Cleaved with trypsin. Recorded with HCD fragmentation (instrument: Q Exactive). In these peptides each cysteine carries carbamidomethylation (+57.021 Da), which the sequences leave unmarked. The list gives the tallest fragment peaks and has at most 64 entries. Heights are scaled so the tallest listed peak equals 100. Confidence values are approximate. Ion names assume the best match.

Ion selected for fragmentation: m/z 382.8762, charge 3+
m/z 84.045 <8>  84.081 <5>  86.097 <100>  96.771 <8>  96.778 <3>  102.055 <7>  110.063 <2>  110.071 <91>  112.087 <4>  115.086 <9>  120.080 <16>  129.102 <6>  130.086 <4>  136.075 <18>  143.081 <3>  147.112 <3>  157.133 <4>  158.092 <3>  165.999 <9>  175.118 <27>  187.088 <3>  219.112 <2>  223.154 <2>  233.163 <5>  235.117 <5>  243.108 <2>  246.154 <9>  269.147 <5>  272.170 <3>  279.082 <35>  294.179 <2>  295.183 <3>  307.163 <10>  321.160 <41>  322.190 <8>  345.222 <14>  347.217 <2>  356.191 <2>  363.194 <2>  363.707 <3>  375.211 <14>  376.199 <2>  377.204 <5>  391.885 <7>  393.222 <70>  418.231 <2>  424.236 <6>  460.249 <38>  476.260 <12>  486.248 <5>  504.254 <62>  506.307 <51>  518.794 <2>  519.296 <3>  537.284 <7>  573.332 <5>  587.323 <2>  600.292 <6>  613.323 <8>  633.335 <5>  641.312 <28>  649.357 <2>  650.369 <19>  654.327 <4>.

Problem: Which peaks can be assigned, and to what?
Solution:
  175.12 y1
  246.15 y2
  393.22 y3
  506.31 y4
  322.19 y5(2+)
  307.16 y7(3+)
  375.21 b3
  504.25 b4
  641.31 b5
  321.16 b5(2+)
  158.09 y1-NH3
  376.20 y3-NH3
  486.25 b4-H2O
  347.22 a3
  476.26 a4
  377.20 prec-NH3(3+)
  219.11 int. AF
  84.05 immonium E-H2O
  86.10 immonium L/I
  102.06 immonium E
  110.07 immonium H
  112.09 immonium R-NH3
  120.08 immonium F

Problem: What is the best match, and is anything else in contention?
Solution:
1. RAFEHIFAR	confident, 99%